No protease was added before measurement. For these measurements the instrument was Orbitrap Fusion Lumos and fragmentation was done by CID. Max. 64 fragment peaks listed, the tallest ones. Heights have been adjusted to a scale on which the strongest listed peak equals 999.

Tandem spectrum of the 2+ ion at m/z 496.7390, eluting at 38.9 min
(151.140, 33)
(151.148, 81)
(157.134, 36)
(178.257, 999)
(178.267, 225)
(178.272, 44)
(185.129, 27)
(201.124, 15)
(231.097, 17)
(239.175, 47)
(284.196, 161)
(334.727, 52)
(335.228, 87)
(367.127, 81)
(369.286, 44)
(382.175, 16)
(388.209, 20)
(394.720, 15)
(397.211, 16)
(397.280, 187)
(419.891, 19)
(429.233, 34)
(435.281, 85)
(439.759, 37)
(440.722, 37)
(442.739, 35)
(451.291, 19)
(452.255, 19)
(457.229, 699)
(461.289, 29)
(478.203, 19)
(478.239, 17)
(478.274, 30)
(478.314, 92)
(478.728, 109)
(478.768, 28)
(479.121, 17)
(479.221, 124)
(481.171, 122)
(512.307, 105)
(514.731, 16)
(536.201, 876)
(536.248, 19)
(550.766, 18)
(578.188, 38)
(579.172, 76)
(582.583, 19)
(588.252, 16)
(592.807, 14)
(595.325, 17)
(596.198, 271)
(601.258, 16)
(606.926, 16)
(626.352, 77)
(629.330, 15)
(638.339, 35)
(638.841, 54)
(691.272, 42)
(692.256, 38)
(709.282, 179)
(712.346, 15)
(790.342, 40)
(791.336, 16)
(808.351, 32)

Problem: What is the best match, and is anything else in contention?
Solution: ALVIDNGSGM[+15.9949]
Probability correct: 99%

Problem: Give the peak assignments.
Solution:
596.198,y6
397.280,b4
709.282,y7
284.196,b3
481.171,y5
512.307,b5
367.127,y4
626.352,b6
579.172,y6-NH3
369.286,a4
691.272,y7-H2O
790.342,y8-H2O
692.256,y7-NH3
578.188,y6-H2O
157.134,a2
808.351,y8
185.129,b2

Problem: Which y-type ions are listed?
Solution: y4, y5, y6, y7 and y8.

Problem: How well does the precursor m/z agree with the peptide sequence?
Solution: The calculated m/z is 496.7395, so the error is -1.0 ppm.

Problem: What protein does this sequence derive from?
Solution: Actin, cytoplasmic 2 (ACTG1, P63261), residues 7 to 16.